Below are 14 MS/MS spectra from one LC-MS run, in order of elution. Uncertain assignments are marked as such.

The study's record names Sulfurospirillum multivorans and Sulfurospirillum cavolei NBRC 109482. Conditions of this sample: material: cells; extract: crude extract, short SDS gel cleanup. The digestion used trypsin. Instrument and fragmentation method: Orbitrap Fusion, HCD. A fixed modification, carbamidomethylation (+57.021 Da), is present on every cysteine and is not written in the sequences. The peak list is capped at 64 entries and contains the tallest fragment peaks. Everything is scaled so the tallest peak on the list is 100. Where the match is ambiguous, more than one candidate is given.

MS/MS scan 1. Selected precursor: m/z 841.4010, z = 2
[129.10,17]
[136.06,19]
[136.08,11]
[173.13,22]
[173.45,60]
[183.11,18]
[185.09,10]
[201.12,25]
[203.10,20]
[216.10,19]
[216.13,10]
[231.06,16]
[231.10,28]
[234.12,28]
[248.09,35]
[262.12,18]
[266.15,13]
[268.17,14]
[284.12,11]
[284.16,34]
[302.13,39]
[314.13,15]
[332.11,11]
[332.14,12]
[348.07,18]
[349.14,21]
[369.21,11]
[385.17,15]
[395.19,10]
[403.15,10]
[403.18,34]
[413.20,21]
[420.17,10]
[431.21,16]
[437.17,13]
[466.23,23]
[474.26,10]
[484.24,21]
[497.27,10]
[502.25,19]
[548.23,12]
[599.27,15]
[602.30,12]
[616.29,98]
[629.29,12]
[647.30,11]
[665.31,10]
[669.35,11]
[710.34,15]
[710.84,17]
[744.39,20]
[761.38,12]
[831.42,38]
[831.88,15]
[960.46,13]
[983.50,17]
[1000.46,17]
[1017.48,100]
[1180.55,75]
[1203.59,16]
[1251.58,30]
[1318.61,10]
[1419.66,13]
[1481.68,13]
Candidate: VTTEAYGESKPVATND
Chance of being right: 99%
Peak labels: immonium Y (136.08), a2 (173.13), b2-18 (183.11), int(TT-18) (185.09), b2 (201.12), int(TT) (203.10), int(TN) (216.10), int(SK) (216.13), y2-17 (231.06), int(TE) (231.10), y2 (248.09), int(PVA) (268.17), int(TEA-18) (284.12), b3-18 (284.16), int(TEA) (302.13), int(TTE-18) (314.13), y3-17 (332.11), int(TTE) (332.14), y3 (349.14), int(PVAT) (369.21), y4-17 (403.15), int(TTEA) (403.18), b4-18 (413.20), y4 (420.17), b4 (431.21), int(YGES) (437.17), a5 (474.26), b5-18 (484.24), b5 (502.25), y6-17 (599.27), y6 (616.29), b6-18 (647.30), b6 (665.31), y7 (744.39), y8 (831.42), y9 (960.46), y10-17 (1000.46), y10 (1017.48), y11 (1180.55), y12 (1251.58), y14 (1481.68)

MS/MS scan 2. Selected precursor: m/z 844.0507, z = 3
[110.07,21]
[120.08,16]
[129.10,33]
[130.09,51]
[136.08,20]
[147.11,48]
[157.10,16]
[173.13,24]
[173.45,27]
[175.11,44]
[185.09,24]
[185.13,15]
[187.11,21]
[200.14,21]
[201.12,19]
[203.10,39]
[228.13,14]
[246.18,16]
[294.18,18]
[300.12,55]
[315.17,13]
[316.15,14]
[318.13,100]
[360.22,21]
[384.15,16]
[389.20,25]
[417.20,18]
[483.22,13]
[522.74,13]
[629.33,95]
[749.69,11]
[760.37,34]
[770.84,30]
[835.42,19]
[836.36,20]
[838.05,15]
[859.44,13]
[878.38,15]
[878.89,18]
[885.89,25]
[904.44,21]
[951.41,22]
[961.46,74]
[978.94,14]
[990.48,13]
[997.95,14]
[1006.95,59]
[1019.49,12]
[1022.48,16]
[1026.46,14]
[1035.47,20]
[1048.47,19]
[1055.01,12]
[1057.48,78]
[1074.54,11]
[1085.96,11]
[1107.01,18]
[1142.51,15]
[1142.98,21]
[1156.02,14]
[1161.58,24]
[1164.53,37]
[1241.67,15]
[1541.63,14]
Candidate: TTDVTGSITLPEGTEMVMPGDNVK + a calcium ion in place of two protons (+37.947 Da) (site open)
Chance of being right: 90%
Peak labels: y1-18 (129.10), y1-17 (130.09), y1 (147.11), int(VT-28) (173.13), a2 (175.11), b2-18 (185.09), int(VT) (201.12), b2 (203.10), y2 (246.18), b3-18 (300.12), y6(2+) (315.17), int(TDV) (316.15), b3 (318.13), y3 (360.22), int(PGDN) (384.15), a4 (389.20), b4 (417.20), int(PGDNV) (483.22), y6 (629.33), y7 (760.37), precursor-18(3+) (838.05), y8 (859.44), y16(2+) (878.38), y16(2+) 13C (878.89), y9 (990.48), y19-18(2+) (997.95), y19(2+) (1006.95), y20-18(2+) (1048.47), y20(2+) (1057.48), y21(2+) (1107.01), y22-17(2+) (1156.02), y22(2+) (1164.53), y14 (1541.63)

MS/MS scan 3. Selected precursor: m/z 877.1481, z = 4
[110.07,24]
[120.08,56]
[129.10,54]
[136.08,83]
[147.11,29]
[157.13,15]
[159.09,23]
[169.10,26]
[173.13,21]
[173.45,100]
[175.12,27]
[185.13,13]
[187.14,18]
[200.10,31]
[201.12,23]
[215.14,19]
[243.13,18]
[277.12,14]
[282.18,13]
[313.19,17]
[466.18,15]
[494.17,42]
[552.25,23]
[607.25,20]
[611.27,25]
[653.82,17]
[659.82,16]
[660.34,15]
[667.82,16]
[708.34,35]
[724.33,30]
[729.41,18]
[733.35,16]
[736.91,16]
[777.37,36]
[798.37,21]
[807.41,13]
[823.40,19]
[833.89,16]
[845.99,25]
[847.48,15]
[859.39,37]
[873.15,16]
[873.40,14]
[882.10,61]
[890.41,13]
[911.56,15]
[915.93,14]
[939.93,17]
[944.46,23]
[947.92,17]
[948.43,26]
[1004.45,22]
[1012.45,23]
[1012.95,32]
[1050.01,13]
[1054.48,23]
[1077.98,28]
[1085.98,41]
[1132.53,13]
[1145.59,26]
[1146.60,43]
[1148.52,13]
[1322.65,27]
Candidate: NDKGHGPAWGNSLFEDNAEFGLGM[Oxidation]HVATETMR picked at isotope +1
Chance of being right: 85%
Peak labels: immonium H (110.07), immonium F (120.08), immonium W (159.09), y1 (175.12), b5 (552.25), b12(2+) (611.27), y12(2+) (659.82), b13(2+) (667.82), y6 (708.34), y19(3+) (724.33), y13(2+) (733.35), b8 (777.37), y7 (807.41), y16(2+) (890.41), y17-64(2+) (915.93), y8 (944.46), y17(2+) (947.92), y17(2+) 13C (948.43), y18(2+) (1012.45), y18(2+) 13C (1012.95), y19(2+) (1085.98), y10 (1148.52)

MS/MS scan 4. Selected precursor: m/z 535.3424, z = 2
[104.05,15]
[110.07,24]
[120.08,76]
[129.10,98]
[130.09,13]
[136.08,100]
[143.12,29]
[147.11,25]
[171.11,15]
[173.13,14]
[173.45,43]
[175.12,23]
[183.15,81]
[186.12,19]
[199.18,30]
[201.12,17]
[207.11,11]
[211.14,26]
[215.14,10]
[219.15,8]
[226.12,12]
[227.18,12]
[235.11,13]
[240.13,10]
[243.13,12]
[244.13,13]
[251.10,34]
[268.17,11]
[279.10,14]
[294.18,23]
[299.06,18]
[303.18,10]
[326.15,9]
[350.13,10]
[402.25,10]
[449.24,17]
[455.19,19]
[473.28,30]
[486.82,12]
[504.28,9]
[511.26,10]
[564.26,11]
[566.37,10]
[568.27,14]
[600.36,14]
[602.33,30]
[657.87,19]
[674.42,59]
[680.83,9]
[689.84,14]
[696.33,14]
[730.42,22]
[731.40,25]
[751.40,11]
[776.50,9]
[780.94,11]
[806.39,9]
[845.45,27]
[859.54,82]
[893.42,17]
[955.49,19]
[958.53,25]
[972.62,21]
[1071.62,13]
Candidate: PIGKPLGIFK
Chance of being right: 99%
Peak labels: immonium F (120.08), y1-18 (129.10), y1-17 (130.09), y1 (147.11), a2 (183.15), b2 (211.14), b3 (268.17), y2 (294.18), y9(2+) (486.82), y6 (674.42), b8 (776.50), y8 (859.54), y9 (972.62)

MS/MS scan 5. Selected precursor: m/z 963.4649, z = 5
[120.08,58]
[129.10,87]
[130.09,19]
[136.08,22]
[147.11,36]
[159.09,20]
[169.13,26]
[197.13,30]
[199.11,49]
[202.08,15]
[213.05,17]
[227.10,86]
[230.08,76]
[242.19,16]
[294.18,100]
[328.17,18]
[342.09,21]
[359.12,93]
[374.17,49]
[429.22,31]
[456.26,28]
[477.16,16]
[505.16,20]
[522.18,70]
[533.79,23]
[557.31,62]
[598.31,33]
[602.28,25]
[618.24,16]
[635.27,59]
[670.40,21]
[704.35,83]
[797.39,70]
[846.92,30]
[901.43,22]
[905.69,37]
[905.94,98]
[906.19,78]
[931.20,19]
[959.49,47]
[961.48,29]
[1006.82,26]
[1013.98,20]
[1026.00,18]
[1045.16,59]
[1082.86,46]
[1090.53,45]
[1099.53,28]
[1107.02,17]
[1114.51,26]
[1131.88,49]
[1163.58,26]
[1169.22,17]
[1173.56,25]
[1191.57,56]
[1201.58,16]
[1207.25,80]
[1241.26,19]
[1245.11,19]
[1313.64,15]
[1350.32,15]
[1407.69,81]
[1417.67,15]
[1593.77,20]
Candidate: DNEYLKPVMTPEFLDTYQHYKFETQVWPDEARPTAFEFK picked at isotope +3
Chance of being right: 98%
Peak labels: immonium F (120.08), y1-18 (129.10), y1-17 (130.09), immonium Y (136.08), y1 (147.11), immonium W (159.09), int(PV-28) (169.13), int(PV) (197.13), int(TP) (199.11), a2 (202.08), b2-17 (213.05), int(PE) (227.10), b2 (230.08), int(LK) (242.19), y2 (294.18), int(PVM) (328.17), b3-17 (342.09), b3 (359.12), int(PEF) (374.17), int(PVMT) (429.22), int(KPVM) (456.26), b4-17 (505.16), b4 (522.18), y9(2+) (533.79), y10(2+) (598.31), int(PEFLD) (602.28), b5-17 (618.24), b5 (635.27), y12(2+) (704.35), y13(2+) (797.39), y14(2+) (846.92), b8 (959.49), y16(2+) (961.48), y24(3+) (1006.82), y17(2+) (1026.00), y25(3+) (1045.16), y26(3+) (1082.86), b9 (1090.53), y18(2+) (1099.53), y27(3+) (1131.88), y19(2+) (1163.58), b10-18 (1173.56), b10 (1191.57), y29(3+) (1207.25), y20(2+) (1245.11), y21(2+) (1313.64), y12 (1407.69), b12 (1417.67), y13 (1593.77)

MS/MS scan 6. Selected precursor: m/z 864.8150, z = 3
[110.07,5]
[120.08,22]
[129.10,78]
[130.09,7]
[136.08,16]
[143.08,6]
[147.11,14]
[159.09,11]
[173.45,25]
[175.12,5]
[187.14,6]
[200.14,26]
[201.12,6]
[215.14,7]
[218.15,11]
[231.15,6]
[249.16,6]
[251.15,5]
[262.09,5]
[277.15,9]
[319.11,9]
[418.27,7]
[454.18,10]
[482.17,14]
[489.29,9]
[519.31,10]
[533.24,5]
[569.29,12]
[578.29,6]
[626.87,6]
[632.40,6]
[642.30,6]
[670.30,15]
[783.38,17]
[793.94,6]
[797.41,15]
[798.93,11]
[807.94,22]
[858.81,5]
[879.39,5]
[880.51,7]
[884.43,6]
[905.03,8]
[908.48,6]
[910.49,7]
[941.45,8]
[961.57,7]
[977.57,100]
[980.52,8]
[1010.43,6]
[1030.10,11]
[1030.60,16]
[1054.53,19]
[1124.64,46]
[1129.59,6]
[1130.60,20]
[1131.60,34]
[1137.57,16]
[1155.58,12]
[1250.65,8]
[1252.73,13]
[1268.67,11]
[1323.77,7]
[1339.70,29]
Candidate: AAENFHITGITLAKFPTFITSLAK picked at isotope +1
Chance of being right: 99%
Peak labels: immonium H (110.07), immonium F (120.08), y1-18 (129.10), y1-17 (130.09), b2 (143.08), y1 (147.11), int(IT-28) (187.14), y2-18 (200.14), y2-17 (201.12), int(IT) (215.14), y2 (218.15), int(HI) (251.15), y4 (418.27), y9(2+) (489.29), y5 (519.31), b5 (533.24), b11-18(2+) (569.29), b11(2+) (578.29), y11(2+) (626.87), y6 (632.40), a6 (642.30), b6 (670.30), b7 (783.38), b15-18(2+) (798.93), b15(2+) (807.94), precursor-17(3+) (858.81), y8 (880.51), b8 (884.43), y17(2+) (905.03), b9 (941.45), y18(2+) (961.57), y9 (977.57), b18(2+) (980.52), y19(2+) (1030.10), y19(2+) 13C (1030.60), b10 (1054.53), y10 (1124.64), b11-18 (1137.57), b11 (1155.58), b12-18 (1250.65), y11 (1252.73), b12 (1268.67), y12 (1323.77), b13 (1339.70)

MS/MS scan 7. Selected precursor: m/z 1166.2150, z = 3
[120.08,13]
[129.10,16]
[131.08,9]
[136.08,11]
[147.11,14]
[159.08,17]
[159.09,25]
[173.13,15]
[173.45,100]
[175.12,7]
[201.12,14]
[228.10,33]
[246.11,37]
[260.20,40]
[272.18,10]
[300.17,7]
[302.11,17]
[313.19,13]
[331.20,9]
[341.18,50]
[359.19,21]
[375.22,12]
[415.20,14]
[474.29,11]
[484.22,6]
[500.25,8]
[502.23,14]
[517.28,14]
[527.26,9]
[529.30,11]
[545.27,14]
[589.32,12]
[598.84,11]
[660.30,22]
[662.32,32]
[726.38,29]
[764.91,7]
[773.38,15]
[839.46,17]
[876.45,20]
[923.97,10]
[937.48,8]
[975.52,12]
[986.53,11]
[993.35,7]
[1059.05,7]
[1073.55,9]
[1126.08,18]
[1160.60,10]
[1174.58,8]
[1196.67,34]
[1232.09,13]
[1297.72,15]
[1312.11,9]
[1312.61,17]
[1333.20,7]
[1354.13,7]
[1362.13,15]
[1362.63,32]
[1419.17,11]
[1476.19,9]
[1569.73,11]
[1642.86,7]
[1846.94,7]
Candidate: SASLWDITCDSDGEIGFN[Deamidated]TETPLFLHDVDIK
Chance of being right: 90%
Peak labels: immonium F (120.08), y1-18 (129.10), a2 (131.08), y1 (147.11), b2 (159.08), immonium W (159.09), int(SL-28) (173.13), int(SL) (201.12), b3-18 (228.10), b3 (246.11), y2 (260.20), int(LW-28) (272.18), int(LW) (300.17), int(WD) (302.11), a4 (331.20), b4-18 (341.18), b4 (359.19), y3 (375.22), int(LWD) (415.20), y4 (474.29), int(SLWD) (502.23), a5 (517.28), b5-18 (527.26), b5 (545.27), y5 (589.32), y10(2+) (598.84), b6 (660.30), y6 (726.38), b7 (773.38), y7 (839.46), y8 (986.53), y21(2+) (1174.58), y10 (1196.67), y22(2+) (1232.09), y11 (1297.72), y24(2+) (1362.63), y25(2+) (1419.17), y27(2+) (1569.73), y16 (1846.94)

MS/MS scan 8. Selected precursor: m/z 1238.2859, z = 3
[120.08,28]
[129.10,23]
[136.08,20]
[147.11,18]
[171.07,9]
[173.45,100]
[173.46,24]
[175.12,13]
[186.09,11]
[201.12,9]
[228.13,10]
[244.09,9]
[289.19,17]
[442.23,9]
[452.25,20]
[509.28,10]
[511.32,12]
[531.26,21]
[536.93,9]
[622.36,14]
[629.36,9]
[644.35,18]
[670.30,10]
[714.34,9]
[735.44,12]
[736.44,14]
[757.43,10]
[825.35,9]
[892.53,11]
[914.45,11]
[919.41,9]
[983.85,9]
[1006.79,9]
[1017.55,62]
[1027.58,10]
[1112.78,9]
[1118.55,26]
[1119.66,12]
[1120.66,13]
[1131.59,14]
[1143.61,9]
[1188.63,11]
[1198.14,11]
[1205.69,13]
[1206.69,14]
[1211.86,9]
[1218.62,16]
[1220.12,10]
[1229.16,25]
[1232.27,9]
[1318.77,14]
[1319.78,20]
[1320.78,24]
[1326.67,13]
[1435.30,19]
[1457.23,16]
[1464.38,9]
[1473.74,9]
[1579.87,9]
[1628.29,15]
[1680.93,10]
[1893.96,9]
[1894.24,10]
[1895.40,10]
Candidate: no peptide assigned

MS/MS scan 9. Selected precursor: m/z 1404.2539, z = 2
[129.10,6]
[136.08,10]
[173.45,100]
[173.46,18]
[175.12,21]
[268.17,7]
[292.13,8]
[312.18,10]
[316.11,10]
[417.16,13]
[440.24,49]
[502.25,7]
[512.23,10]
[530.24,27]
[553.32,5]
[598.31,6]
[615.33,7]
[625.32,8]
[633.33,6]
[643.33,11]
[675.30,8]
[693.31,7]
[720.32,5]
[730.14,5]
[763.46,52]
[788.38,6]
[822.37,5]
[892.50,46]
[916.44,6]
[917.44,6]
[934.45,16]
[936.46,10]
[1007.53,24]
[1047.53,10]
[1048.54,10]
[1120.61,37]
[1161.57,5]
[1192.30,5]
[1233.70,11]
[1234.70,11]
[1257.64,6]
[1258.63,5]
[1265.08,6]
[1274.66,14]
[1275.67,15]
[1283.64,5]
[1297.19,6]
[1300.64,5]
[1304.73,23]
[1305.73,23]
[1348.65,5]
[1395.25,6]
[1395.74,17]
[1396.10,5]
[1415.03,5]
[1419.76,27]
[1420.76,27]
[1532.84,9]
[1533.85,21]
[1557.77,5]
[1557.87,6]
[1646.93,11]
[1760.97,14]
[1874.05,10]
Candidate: ITAEDLYQLNLIDAIIDEPLIGAHR picked at isotope +1
Chance of being right: 35%
Peak labels: immonium Y (136.08), y1 (175.12), b3-18 (268.17), int(YQ) (292.13), y2 (312.18), int(AED) (316.11), int(TAED) (417.16), y4 (440.24), a5 (502.25), b5-18 (512.23), b5 (530.24), y5 (553.32), a6 (615.33), b6-18 (625.32), b6 (643.33), y7 (763.46), b7-18 (788.38), y8 (892.50), b8-18 (916.44), b8-18 13C (917.44), b8 (934.45), y9 (1007.53), b9 (1047.53), b9 13C (1048.54), y10 (1120.61), b10 (1161.57), y11 (1233.70), y11 13C (1234.70), b11-17 (1257.64), b11 (1274.66), b11 13C (1275.67), y12 (1304.73), y12 13C (1305.73), precursor-17(2+) (1395.25), precursor-17(2+) 13C (1395.74), y13 (1419.76), y13 13C (1420.76), y14 (1532.84), y14 13C (1533.85)

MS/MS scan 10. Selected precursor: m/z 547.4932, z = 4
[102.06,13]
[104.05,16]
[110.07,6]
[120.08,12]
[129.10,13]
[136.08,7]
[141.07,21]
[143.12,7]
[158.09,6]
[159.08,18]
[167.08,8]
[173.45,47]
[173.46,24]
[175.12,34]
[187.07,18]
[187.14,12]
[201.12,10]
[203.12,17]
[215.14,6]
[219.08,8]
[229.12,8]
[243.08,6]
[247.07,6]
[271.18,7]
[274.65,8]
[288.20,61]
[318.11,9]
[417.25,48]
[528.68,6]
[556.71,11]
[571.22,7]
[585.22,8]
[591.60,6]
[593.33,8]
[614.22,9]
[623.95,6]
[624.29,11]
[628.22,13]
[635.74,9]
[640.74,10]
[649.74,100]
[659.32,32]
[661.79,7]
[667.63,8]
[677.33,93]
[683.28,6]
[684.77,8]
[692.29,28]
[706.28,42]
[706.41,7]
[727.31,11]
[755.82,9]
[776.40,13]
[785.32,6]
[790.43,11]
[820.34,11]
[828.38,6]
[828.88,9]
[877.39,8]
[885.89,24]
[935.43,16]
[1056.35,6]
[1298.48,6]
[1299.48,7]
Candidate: ADMVDDEELLELVEMEIR + a calcium ion in place of two protons (+37.947 Da) (site open)
Chance of being right: 90%
Peak labels: immonium E (102.06), immonium M (104.05), y1-17 (158.09), a2 (159.08), y1 (175.12), b2 (187.07), int(VE-28) (201.12), int(DM-28) (219.08), int(VE) (229.12), int(DM) (247.07), y2-17 (271.18), y4(2+) (274.65), y2 (288.20), b3 (318.11), y3 (417.25), y5-18 (659.32), y5 (677.33), y6 (776.40), y13(2+) (828.38), y13(2+) 13C (828.88), y14-17(2+) (877.39), y14(2+) (885.89), y15(2+) (935.43), b9 (1056.35), b11 (1298.48), b11 13C (1299.48)

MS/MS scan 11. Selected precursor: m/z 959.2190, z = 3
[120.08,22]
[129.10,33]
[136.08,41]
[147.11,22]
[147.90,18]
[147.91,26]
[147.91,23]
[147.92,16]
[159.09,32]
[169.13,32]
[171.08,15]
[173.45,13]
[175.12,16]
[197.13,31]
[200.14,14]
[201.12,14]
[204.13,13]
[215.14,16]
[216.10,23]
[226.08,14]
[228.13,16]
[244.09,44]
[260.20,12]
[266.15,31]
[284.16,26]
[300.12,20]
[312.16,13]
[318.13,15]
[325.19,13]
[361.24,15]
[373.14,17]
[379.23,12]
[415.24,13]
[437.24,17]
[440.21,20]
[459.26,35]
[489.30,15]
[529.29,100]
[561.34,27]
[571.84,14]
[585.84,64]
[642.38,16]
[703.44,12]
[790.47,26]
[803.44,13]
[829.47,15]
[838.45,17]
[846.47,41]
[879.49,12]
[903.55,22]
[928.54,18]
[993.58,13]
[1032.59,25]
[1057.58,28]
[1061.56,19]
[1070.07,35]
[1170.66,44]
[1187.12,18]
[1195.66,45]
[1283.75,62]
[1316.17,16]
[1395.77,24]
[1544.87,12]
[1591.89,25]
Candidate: TLHNLHLVEIIPVSIYELSTIQTLK picked at isotope +1
Chance of being right: 99%
Peak labels: y1-18 (129.10), immonium Y (136.08), y1 (147.11), b2-18 (197.13), int(NL-28) (200.14), int(SI) (201.12), b2 (215.14), int(NL) (228.13), y2 (260.20), int(PVS-18) (266.15), int(PVS) (284.16), y3 (361.24), b7(2+) (415.24), y4 (489.30), b9(2+) (529.29), b10(2+) (585.84), b11(2+) (642.38), y6 (703.44), y7 (790.47), b7 (829.47), y8 (903.55), b8 (928.54), y9 (1032.59), b9 (1057.58), b10 (1170.66), y10 (1195.66), b11 (1283.75), y12 (1395.77), y14 (1591.89)

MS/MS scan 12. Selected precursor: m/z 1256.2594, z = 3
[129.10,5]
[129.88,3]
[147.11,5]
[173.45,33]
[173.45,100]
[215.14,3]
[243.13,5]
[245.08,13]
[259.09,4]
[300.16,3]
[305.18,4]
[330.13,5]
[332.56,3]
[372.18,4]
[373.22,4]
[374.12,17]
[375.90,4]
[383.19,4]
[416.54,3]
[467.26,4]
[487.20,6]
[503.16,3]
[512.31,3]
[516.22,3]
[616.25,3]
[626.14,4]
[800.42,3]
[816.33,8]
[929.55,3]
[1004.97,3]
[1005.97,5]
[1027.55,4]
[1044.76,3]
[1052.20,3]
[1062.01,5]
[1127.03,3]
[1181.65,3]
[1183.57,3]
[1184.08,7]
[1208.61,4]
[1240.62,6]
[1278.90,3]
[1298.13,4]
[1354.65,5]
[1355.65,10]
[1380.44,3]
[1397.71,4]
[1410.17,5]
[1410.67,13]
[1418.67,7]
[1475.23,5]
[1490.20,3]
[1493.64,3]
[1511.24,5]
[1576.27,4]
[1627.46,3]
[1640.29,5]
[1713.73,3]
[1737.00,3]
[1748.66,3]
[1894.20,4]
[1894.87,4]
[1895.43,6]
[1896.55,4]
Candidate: DEEIEEALQNDILMINLESEEEMNRVEMIASK picked at isotope +2
Chance of being right: 90%
Peak labels: y1-18 (129.10), y1 (147.11), b2 (245.08), y3 (305.18), int(EEA) (330.13), int(EEI) (372.18), b3 (374.12), y8(2+) (467.26), b4 (487.20), b5 (616.25), b7 (816.33), y17(2+) (1004.97), y19(2+) (1127.03), y20(2+) (1183.57), y23(2+) (1354.65), y24-17(2+) (1410.17), y24-17(2+) 13C (1410.67), y24(2+) (1418.67), y25(2+) (1475.23), y16 (1894.87)

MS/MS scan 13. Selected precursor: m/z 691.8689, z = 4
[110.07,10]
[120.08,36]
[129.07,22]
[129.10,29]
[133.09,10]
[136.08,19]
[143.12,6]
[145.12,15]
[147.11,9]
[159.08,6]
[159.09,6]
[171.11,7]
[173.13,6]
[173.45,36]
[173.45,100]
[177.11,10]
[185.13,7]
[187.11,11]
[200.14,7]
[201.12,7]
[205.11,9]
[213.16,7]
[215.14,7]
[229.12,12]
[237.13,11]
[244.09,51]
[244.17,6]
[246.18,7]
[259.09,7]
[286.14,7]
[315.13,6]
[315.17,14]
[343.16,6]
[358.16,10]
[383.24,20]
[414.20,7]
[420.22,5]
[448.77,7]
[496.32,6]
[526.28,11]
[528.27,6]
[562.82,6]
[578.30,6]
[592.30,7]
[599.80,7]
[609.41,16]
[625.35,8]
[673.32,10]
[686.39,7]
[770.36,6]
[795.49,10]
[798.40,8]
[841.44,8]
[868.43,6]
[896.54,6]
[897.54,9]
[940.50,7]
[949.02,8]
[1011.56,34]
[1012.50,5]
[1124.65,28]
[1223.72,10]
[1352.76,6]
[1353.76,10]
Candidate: AGDVAAFHVPAFVEEVLDTWLLHVK picked at isotope +1
Chance of being right: 99%
Peak labels: immonium H (110.07), immonium F (120.08), b2 (129.07), y1-18 (129.10), y1 (147.11), immonium W (159.09), b3 (244.09), y2 (246.18), int(DVA) (286.14), a4 (315.17), b4 (343.16), int(VEE) (358.16), y3 (383.24), b5 (414.20), y7(2+) (448.77), y4 (496.32), y9(2+) (562.82), b12(2+) (592.30), y5 (609.41), int(PAFVEE) (673.32), y6 (795.49), b9 (868.43), y7 (896.54), y7 13C (897.54), y8 (1011.56), y9 (1124.65), y10 (1223.72), y11 (1352.76), y11 13C (1353.76)

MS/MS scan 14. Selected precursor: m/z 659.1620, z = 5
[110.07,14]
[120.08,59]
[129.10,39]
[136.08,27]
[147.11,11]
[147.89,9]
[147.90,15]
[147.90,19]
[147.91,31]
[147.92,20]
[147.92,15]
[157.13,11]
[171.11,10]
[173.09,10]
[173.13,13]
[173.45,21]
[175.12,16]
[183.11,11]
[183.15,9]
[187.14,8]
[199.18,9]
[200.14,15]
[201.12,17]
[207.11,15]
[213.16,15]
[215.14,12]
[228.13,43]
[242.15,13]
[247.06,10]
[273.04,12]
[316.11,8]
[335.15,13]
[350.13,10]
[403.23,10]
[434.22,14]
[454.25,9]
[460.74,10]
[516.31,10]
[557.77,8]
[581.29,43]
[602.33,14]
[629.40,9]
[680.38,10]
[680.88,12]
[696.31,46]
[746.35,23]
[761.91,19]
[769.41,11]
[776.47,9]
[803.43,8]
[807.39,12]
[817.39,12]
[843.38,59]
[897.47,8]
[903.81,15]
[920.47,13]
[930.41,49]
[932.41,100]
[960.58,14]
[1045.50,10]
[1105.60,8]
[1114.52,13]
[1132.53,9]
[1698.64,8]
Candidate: AGVLGAISGALHVHTLAEAYGVAVILHTDHAAR picked at isotope +1
Chance of being right: 90%
Peak labels: immonium H (110.07), immonium Y (136.08), y1 (175.12), a3 (200.14), b3 (228.13), y4 (454.25), y8(2+) (460.74), y11(2+) (602.33), y13(2+) (680.38), y13(2+) 13C (680.88), y14(2+) (761.91), y7 (807.39), y17(2+) (897.47), y26(3+) (903.81), y8 (920.47)